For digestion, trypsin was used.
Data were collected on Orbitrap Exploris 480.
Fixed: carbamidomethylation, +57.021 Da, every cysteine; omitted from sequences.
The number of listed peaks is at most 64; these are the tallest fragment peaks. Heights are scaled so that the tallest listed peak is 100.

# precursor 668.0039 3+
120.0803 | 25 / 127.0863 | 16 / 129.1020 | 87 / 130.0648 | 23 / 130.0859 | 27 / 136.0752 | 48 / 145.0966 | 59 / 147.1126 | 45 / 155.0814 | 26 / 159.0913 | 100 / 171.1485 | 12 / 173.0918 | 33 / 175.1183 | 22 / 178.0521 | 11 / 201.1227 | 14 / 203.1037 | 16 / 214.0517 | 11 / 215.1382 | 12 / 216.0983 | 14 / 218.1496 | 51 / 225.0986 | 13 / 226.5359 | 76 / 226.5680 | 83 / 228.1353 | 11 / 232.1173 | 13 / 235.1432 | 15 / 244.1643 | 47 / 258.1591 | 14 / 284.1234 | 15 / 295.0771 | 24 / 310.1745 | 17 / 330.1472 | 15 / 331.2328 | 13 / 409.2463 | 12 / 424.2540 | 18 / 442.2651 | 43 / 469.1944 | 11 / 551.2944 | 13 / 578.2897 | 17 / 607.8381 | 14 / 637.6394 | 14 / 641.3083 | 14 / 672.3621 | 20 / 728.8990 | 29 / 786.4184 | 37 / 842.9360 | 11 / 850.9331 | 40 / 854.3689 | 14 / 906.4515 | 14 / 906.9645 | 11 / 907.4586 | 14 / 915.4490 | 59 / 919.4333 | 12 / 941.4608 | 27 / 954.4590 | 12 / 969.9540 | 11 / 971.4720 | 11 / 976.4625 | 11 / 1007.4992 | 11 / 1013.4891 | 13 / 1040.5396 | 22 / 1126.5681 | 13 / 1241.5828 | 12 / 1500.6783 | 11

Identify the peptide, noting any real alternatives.
ATEEDLEIIRENEEIAK
Confidence: firm
Lower-ranked matches: none

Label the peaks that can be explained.
129.1020 y1-H2O, 130.0859 y1-NH3, 145.0966 a2, 147.1126 y1, 155.0814 b2-H2O, 173.0918 b2, 201.1227 y2-NH3, 218.1496 y2, 284.1234 b3-H2O, 331.2328 y3, 442.2651 y4-H2O, 551.2944 y9(2+), 607.8381 y10(2+), 641.3083 b11-H2O(2+), 672.3621 y11(2+), 728.8990 y12(2+), 786.4184 y13(2+), 850.9331 y14(2+), 906.4515 y15-H2O(2+), 915.4490 y15(2+), 919.4333 b16-H2O(2+), 971.4720 y8-NH3

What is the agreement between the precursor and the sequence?
Referenced to the computed m/z of 668.0040, the error is -0.2 ppm.

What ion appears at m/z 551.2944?
The peak at m/z 551.2944 is the ion y9(2+), which here means the last 9 residues (IRENEEIAK), charge 2+.

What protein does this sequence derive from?
PSP1-like protein (Ferpe_0210, H9UA18), residues 70 to 86.